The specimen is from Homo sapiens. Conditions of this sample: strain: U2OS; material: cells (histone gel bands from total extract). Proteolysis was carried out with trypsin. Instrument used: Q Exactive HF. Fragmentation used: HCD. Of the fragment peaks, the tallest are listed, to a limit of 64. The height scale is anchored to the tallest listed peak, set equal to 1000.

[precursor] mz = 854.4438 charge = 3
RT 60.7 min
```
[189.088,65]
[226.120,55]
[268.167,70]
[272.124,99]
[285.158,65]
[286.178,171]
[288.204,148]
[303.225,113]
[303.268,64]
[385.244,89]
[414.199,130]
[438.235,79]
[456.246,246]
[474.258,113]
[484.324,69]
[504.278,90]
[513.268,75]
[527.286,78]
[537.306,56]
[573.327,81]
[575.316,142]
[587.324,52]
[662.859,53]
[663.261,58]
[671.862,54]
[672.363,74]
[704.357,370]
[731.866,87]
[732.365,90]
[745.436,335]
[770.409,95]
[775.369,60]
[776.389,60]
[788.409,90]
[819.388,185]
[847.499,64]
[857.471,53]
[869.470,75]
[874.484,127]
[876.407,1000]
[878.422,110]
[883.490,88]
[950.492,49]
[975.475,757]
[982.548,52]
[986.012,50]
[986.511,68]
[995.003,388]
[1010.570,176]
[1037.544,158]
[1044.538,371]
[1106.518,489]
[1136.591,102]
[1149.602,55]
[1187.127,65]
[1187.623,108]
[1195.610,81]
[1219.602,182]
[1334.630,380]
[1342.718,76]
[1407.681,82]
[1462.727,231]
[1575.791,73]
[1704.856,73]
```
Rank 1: STTK[+56.0262]VGNIEIKDLMVGDEASELR
Estimated probability: 0.90
Formula: C108H185N29O40S; Calculated mass: 2560.3054 Da; Precursor error: +1.6 ppm; Explained intensity: 74%; Bonds covered: 17 of 22; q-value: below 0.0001; From protein: Actin-related protein 2 (ACTR2, P61160); Protein positions: 43-65; Protein's organism: Homo sapiens; Precursor neutral mass: 2560.310 Da
Peak annotations:
* 189.088 = b2
* 268.167 = int(TK[+56.0262]-H2O)
* 272.124 = b3-H2O
* 285.158 = int(GNI)
* 286.178 = int(TK[+56.0262])
* 288.204 = y2
* 385.244 = int(TK[+56.0262]V)
* 414.199 = int(GNIE)
* 456.246 = b4-H2O
* 474.258 = b4
* 504.278 = y4
* 573.327 = b5
* 575.316 = y5
* 662.859 = b12-H2O++
* 671.862 = b12++
* 672.363 = b12++ isotope
* 704.357 = y6
* 731.866 = y13++
* 732.365 = y13++ isotope
* 788.409 = y14++
* 819.388 = y7
* 857.471 = b8
* 876.407 = y8
* 975.475 = y9
* 986.511 = b9
* 995.003 = y18++
* 1044.538 = y19++
* 1106.518 = y10
* 1136.591 = y20++
* 1187.127 = y21++
* 1187.623 = y21++ isotope
* 1219.602 = y11
* 1334.630 = y12
* 1342.718 = b12
* 1462.727 = y13
* 1575.791 = y14
* 1704.856 = y15